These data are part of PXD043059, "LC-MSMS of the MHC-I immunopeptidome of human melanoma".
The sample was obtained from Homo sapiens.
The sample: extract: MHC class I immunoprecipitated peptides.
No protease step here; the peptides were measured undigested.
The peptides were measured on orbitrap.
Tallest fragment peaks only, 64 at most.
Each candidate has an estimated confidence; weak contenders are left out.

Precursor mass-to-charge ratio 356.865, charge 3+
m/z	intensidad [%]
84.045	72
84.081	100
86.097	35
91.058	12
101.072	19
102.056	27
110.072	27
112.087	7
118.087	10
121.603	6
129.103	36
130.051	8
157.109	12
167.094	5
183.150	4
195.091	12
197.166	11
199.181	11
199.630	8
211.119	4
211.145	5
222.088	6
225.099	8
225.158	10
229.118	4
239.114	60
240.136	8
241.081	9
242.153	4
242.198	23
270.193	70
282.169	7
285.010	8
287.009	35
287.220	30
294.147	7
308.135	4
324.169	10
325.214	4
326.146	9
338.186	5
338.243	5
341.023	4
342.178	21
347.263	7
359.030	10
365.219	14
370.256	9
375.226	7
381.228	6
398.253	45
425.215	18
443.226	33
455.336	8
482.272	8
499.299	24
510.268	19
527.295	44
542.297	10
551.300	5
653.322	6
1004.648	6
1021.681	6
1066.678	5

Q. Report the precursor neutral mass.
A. 1067.573 Da, from (m/z − 1.00728) × 3.

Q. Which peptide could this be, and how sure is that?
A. RLQEVTHSV
Confidence: 99%
Not ruled out: nothing close

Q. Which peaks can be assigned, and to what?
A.
84.045,immonium E-H2O
86.097,immonium L/I
101.072,immonium Q
102.056,immonium E
110.072,immonium H
112.087,immonium R-NH3
118.087,y1
199.630,b3 2+
242.198,a2
270.193,b2
308.135,internal THS-H2O
324.169,y3-H2O
326.146,internal THS
338.186,internal VTH
342.178,y3
370.256,a3
381.228,b3-NH3
398.253,b3
425.215,y4-H2O
443.226,y4
499.299,a4
510.268,b4-NH3
527.295,b4
542.297,y5
653.322,y6-H2O

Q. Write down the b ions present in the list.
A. b2, b3 and b4.